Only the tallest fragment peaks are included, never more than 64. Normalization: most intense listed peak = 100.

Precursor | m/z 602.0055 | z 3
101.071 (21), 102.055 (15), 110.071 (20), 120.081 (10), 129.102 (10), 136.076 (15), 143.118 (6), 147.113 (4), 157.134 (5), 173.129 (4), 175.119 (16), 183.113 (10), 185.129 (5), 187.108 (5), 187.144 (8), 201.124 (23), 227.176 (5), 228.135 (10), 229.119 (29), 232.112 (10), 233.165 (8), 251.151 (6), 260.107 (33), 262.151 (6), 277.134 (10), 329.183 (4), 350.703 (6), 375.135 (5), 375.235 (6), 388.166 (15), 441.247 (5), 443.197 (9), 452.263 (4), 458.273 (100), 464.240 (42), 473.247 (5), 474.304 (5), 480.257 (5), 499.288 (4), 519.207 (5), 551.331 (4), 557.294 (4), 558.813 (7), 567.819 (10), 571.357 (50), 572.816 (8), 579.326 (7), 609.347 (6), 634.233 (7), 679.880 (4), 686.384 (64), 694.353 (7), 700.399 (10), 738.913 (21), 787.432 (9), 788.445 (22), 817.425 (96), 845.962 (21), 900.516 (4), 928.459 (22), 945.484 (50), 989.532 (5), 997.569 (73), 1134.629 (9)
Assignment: LDVTQLHPLSPEVISR (98%)
Molecular formula: C80H134N22O25
Calculated monoisotopic mass: 1802.9890 Da
Error: +3.1 ppm
Share of listed intensity explained: 34%
Bond coverage: 13 of 15
Precursor neutral mass: 1802.995 Da
Order taken from the database: T4-Q5, P11-E12
Matched peaks:
ion	m/z
y9	997.569
b2	229.119
a2	201.124
y14++	788.445
imm(Q)	101.071
y13++	738.913
y15++	845.962
imm(H)	110.071
y1	175.119
imm(E)	102.055
y6	700.399
y10++	567.819
y7	787.432
y10	1134.629
y10-H2O++	558.813
y2	262.151
y6++	350.703
y3	375.235
y4	474.304
internal TQLH	480.257
y12-NH3++	679.880
y8	900.516
internal VTQ	329.183
y9++	499.288
b5	557.294

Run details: Recorded for this sample: organism: Phelipanche ramosa; material: seeds. Peptides were generated by digestion with trypsin. Precursors were fragmented using HCD; instrument: Orbitrap Exploris 240.